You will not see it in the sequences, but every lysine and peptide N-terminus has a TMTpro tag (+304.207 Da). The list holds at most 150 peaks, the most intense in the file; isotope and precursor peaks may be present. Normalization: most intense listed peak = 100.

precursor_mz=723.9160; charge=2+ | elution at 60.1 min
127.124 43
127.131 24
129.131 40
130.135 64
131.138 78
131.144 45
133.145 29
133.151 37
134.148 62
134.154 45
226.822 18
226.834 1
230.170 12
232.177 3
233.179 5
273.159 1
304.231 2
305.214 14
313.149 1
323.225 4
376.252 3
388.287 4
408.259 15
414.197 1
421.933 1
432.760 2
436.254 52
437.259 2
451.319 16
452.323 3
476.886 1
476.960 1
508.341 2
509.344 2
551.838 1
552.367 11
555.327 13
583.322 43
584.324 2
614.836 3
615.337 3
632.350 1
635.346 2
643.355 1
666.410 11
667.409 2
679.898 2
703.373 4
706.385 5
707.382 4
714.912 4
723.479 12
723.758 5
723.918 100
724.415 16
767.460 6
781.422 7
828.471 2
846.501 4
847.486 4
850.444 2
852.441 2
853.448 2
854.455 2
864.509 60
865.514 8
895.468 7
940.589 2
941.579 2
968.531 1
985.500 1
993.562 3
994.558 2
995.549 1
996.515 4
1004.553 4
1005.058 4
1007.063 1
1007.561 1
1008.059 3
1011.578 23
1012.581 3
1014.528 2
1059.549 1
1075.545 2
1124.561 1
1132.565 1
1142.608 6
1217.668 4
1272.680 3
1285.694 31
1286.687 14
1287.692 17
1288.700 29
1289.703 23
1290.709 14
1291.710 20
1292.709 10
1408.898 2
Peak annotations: 127.124 = reporter, 127.131 = reporter, 129.131 = reporter, 130.135 = reporter, 131.138 = reporter, 131.144 = reporter, 133.145 = reporter, 133.151 = reporter, 134.148 = reporter, 134.154 = reporter, 305.214 = whole tag, 313.149 = int PTN, 408.259 = a1, 414.197 = int PTNT, 432.760 = y5^2+, 436.254 = b1, 437.259 = b1 iso1, 451.319 = y1, 452.323 = y1 iso1, 552.367 = y2, 555.327 = a2, 583.322 = b2, 584.324 = b2 iso1, 666.410 = y3, 667.409 = y3 iso1, 714.912 = p-H2O^2+, 723.918 = p^2+, 724.415 = p^2+ iso1, 767.460 = y4, 781.422 = b4, 846.501 = y5-H2O, 847.486 = y5-NH3, 864.509 = y5, 865.514 = y5 iso1, 895.468 = b5, 993.562 = y6-H2O, 994.558 = y6-H2O iso1, 996.515 = b6, 1011.578 = y6, 1012.581 = y6 iso1
Proposed peptide: MFPTNTK (99%)
PTMs: only the fixed ones; Precursor error: -1.6 ppm; Bond coverage: 6 of 6; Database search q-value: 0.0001; Organism: Bdellovibrio bacteriovorus

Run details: The sample was prepared from Bdellovibrio bacteriovorus HD100. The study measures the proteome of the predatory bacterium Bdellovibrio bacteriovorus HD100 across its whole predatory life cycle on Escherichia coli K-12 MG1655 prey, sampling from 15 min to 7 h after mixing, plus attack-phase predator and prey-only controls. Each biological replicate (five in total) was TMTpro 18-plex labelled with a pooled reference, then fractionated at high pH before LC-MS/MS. Conditions of this sample: strain: HD100 and K-12 MG1655; material: cell pellet; genotype: wild type; medium: Ca/HEPES buffer. Enzyme: trypsin. Spectra from Orbitrap Fusion Lumos.